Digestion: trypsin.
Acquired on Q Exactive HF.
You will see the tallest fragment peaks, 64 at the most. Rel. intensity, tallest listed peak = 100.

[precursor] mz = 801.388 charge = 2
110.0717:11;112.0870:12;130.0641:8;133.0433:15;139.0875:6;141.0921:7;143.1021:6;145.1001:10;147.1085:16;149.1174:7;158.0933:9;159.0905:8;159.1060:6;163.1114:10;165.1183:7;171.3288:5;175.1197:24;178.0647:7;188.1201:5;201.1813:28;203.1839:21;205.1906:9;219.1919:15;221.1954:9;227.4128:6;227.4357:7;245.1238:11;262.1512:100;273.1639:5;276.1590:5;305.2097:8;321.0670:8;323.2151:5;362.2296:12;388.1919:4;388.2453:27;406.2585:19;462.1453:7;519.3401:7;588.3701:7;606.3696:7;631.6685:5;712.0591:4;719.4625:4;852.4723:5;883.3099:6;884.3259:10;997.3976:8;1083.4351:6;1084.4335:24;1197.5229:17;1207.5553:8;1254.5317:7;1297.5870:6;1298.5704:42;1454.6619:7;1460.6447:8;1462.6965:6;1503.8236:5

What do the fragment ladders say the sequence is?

At charge 2+, a precursor m/z of 801.388 gives a neutral mass of 1600.761 Da.

From a start of water plus a proton (19.018), the y ions read from the C-terminal end:
y1 175.1197: +156.1019 = R
y2 262.1512: +87.0315 = S
y? 883.3099: +621.1587 = a gap that this step does not resolve
y? 1083.4351: +200.1252 = possibly L/I + S, or T + V (order not shown)
Spacing between the final y ion and MH+: 518.33 = possibly L/I + T, after taking off the terminal +304.21 (order not shown)

b ions in order from the N-terminus, measured from a proton (1.007):
b1 406.2585: +405.2512 = T with the terminal +304.21
b2 519.3401: +113.0816 = L/I
b3 606.3696: +87.0295 = S
b4 719.4625: +113.0929 = L/I

Reading, N- to C-terminus: [+304.2054]-TLSL<621.1587>SR (unresolved stretches are given as masses). Mass does not tell L from I, so L stands for either.

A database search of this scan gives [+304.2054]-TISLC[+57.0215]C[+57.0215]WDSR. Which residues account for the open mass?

621.1587: C[+57.0215]C[+57.0215]WD, 621.168 by calculation
Whole peptide: calculated 1600.764 Da, measured 1600.761.

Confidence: 0.99
What each peak is:
112.0870,imm(R-NH3)
133.0433,imm(C(cam))
158.0933,y1-NH3
159.0905,imm(W)
175.1197,y1
245.1238,y2-NH3
262.1512,y2
305.2097,whole tag
406.2585,b1
462.1453,internal C[+57.0215]WD
519.3401,b2
588.3701,b3-H2O
606.3696,b3
719.4625,b4
883.3099,y6
1083.4351,y8